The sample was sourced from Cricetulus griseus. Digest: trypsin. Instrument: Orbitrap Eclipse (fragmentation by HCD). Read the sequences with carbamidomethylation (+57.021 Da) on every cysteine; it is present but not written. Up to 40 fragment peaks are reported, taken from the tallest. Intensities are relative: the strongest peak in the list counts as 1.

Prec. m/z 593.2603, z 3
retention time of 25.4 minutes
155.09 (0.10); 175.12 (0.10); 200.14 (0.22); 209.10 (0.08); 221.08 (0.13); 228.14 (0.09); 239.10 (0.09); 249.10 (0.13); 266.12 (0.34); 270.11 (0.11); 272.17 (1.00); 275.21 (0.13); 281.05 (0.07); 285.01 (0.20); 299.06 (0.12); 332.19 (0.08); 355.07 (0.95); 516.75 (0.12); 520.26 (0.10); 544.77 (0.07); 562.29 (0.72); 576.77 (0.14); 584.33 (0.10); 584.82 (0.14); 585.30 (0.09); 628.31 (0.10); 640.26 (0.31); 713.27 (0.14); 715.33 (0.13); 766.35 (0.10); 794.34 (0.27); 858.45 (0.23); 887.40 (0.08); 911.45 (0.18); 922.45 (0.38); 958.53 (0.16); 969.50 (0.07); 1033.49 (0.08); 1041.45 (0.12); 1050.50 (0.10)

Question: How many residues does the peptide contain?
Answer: Residue count: 19.

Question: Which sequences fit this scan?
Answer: HAETSGGPGPGDSGPSDPR [99%]

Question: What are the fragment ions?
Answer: 272.17 -> y2; 640.26 -> b7; 794.34 -> b9; 715.33 -> y7; 1041.45 -> y11; 270.11 -> int(PGD); 628.31 -> y6; 766.35 -> a9; 175.12 -> y1; 209.10 -> b2; 887.40 -> y9

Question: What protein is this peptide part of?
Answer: Zinc finger CCCH domain-containing protein 4 (Zc3h4, A0A9J7K1P5), residues 898 to 916; it is shared, with other genes numbering 2.

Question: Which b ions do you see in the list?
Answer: b2, b7 and b9.

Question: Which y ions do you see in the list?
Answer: y1, y2, y6, y7, y9 and y11.